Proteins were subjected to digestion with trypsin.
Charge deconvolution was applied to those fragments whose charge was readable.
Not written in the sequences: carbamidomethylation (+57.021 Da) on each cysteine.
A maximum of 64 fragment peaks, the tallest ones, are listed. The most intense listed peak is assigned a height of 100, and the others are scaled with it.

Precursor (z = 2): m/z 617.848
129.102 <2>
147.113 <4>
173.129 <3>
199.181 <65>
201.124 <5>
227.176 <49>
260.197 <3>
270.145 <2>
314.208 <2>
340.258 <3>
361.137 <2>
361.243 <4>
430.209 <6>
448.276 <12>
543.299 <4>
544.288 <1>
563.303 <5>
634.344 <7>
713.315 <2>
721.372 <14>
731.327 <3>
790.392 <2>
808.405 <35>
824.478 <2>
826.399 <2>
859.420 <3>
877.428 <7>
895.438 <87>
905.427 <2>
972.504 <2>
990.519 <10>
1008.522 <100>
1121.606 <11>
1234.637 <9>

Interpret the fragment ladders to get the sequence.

The precursor appears at m/z 617.848 with charge 2+; its neutral mass is 1233.681 Da.

y ions read from the C-terminal end; the starting point is water plus a proton (19.018):
y1 147.113: +128.095 = K
y2 260.197: +113.084 = L/I
y3 361.243: +101.046 = T
y4 448.276: +87.033 = S
y5 563.303: +115.027 = D
y6 634.344: +71.041 = A
y7 721.372: +87.028 = S
y8 808.405: +87.033 = S
y9 895.438: +87.033 = S
y10 1008.522: +113.084 = L/I
y11 1121.606: +113.084 = L/I
Step from the last y ion to MH+: 113.08 = L/I

We read the b series from the N-terminus, starting from a proton (1.007):
b2 227.176: +226.169 = possibly L/I + L/I
b3 340.258: +113.082 = L/I

Record: peptide LLLSSSADSTLK, matched; mass 1233.682 Da, calculated. Note that the steps do not separate L from I.

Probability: 99%
Explained peaks: 147.11 is y1, 260.20 is y2, 361.24 is y3, 448.28 is y4, 563.30 is y5, 634.34 is y6, 721.37 is y7, 808.41 is y8, 895.44 is y9, 1008.52 is y10, 1121.61 is y11, 227.18 is b2, 340.26 is b3, 129.10 is y1-H2O, 790.39 is y8-H2O, 877.43 is y9-H2O, 990.52 is y10-H2O, 199.18 is a2, 173.13 is int LS-CO, 201.12 is int LS, 314.21 is int LLS, 361.14 is int SSAD